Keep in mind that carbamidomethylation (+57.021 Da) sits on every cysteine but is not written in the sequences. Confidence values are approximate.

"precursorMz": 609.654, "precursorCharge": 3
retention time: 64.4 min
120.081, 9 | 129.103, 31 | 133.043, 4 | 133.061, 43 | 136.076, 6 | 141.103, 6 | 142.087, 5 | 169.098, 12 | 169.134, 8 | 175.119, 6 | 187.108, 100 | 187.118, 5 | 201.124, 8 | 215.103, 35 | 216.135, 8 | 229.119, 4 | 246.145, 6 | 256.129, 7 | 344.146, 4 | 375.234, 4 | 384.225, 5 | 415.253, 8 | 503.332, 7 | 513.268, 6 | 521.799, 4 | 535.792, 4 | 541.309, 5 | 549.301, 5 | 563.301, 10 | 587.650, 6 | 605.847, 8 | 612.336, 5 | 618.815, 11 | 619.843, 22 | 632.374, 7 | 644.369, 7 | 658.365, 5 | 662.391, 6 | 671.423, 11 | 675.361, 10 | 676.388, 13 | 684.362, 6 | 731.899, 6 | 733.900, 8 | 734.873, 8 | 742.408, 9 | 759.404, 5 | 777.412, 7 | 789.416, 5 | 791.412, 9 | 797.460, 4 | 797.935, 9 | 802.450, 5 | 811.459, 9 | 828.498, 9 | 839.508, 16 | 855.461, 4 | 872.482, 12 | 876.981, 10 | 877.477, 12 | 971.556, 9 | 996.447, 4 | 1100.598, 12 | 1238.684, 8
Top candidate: DVEPASKEVIDREIIN, secure, 99%
Mods: none | Monoisotopic mass: 1825.9422 Da | Matched intensity: 52% | Cleavages seen: 11 of 15 | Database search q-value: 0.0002 | Organism: Trichoplusia ni | Neutral mass: 1825.940 Da | Order not shown by the fragments: D1-V2, P4-A5, S6-K7, R12-E13
Matched peaks: a2 (187.108); y1 (133.061); b2 (215.103); y9 (1100.598); y7 (872.482); PA internal (169.098); y13++ (742.408); y8 (971.556); b14++ (791.412); y14-H2O++ (797.935); b13++ (734.873); SK internal (216.135); y10-H2O++ (605.847); y13-NH3++ (733.900); PAS internal (256.129); y5 (644.369); PASKE internal (513.268); PA-CO internal (141.103); y2 (246.145); y11++ (658.365); y6 (759.404); PASK internal (384.225); PASKEV internal (612.336); y2-NH3 (229.119); b3 (344.146); y7-NH3 (855.461)

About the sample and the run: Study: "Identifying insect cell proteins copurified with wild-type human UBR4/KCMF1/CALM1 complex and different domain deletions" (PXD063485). Taxonomy: Trichoplusia ni. Complexes overexpressed in High Five cells, purified by HisTrap and size-exclusion chromatography; in-solution urea denaturation, DTT/IAA, digestion with trypsin, LysC or AspN (semi-specific N-terminal search); Orbitrap Exploris 480. Sample details: strain: High Five cells; material: purified recombinant human UBR4/KCMF1/CALM1 complex with copurified insect proteins; extract: HisTrap affinity and size-exclusion purification. Proteolysis: Asp-N. Setup: Orbitrap Exploris 480, HCD.